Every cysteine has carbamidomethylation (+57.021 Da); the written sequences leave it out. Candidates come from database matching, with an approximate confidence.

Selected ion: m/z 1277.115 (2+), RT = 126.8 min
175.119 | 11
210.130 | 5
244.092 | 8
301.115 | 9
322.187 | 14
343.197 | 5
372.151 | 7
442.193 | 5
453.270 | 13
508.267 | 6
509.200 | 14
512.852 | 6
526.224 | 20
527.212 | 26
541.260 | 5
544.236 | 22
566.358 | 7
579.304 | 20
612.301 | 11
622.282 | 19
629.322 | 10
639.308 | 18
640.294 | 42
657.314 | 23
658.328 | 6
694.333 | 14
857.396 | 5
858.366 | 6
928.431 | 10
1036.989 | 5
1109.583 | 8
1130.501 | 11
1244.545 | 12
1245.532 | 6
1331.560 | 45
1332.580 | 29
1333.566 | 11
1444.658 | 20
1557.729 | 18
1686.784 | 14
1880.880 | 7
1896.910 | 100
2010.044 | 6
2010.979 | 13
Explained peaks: 175.12: y1+ | 244.09: internal NE | 301.12: internal NEG | 322.19: y2+ | 372.15: internal ANEG | 453.27: internal LPLE | 508.27: y3+ | 526.22: b6-H2O+ | 527.21: b6-NH3+ | 544.24: b6+ | 566.36: internal PLELI | 579.30: y4+ | 629.32: a7+ | 639.31: b7-H2O+ | 640.29: b7-NH3+ | 657.31: b7+ | 694.33: y5+ | 857.40: y6+ | 928.43: y7+ | 1109.58: b11+ | 1130.50: y9+ | 1244.55: y10+ | 1331.56: y11+ | 1444.66: y12+ | 1557.73: y13+ | 1686.78: y14+ | 1896.91: y16+
Top hit: TANEGALPLELISNSDAYDAWFR [99%]
Modifications: none; Chemical formula: C114H169N29O38; Cleavages seen: 15 of 22; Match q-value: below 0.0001; Observed mass: 2552.215 Da

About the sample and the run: Protease used: trypsin. Spectra were acquired by HCD fragmentation; the instrument was Orbitrap Exploris 480.